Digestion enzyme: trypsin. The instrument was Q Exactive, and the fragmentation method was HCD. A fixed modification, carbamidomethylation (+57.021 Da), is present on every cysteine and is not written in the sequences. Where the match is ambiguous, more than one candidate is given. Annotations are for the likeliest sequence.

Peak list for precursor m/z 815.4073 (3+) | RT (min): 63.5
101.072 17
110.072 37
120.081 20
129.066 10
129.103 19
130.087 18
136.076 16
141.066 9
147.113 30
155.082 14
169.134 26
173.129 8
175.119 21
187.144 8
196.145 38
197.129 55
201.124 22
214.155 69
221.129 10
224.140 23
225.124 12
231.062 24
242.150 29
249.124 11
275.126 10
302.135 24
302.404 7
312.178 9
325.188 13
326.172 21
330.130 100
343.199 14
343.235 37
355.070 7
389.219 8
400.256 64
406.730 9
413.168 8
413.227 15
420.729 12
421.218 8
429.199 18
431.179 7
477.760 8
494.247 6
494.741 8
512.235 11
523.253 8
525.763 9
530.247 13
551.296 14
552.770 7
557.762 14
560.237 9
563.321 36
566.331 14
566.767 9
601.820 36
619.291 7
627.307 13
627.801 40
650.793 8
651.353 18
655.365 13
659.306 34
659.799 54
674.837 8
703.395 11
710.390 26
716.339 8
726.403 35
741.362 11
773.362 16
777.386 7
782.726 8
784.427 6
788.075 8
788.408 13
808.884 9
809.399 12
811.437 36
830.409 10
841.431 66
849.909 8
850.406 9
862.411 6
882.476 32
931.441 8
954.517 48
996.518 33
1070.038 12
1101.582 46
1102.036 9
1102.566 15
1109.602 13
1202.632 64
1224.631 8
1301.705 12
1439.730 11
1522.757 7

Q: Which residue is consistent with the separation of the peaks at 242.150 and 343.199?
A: For a gap of 101.049, the match is threonine (T), with residue mass 101.048.

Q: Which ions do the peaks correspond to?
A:
147.113: y1
343.235: y3
400.256: y4
563.321: y5
710.390: y6
811.437: y7
882.476: y8
996.518: y9
1109.602: y10
1224.631: y11
1439.730: y14
862.411: y16^2+
1102.036: y20^2+
242.150: b2
343.199: b3
129.103: y1-H2O
130.087: y1-NH3
1522.757: y15-CH4SO
830.409: y16-CH4SO^2+
1070.038: y20-CH4SO^2+
224.140: b2-H2O
225.124: b2-NH3
325.188: b3-H2O
326.172: b3-NH3
566.331: b5-H2O
703.395: b6-H2O
841.431: b7-NH3
420.729: b7-H2O^2+
421.218: b7-NH3^2+
494.247: b8-H2O^2+
494.741: b8-NH3^2+
523.253: b9-NH3^2+
566.767: b10-NH3^2+
659.306: b12-H2O^2+
659.799: b12-NH3^2+
716.339: b13-NH3^2+
773.362: b14-NH3^2+
808.884: b15-NH3^2+
101.072: a1
214.155: a2
809.399: precursor-H2O^3+
155.082: int GP
169.134: int PV-CO
197.129: int PV
221.129: int TF-CO
249.124: int TF
275.126: int HH
110.072: imm(H)
120.081: imm(F)
136.076: imm(Y)

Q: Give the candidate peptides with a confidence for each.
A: QLTLQHHM[Oxidation]GSADLNATFYGPVK - almost certain, 99%

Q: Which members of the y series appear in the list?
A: y1, y3, y4, y5, y6, y7, y8, y9, y10, y11, y14, y16 and y20.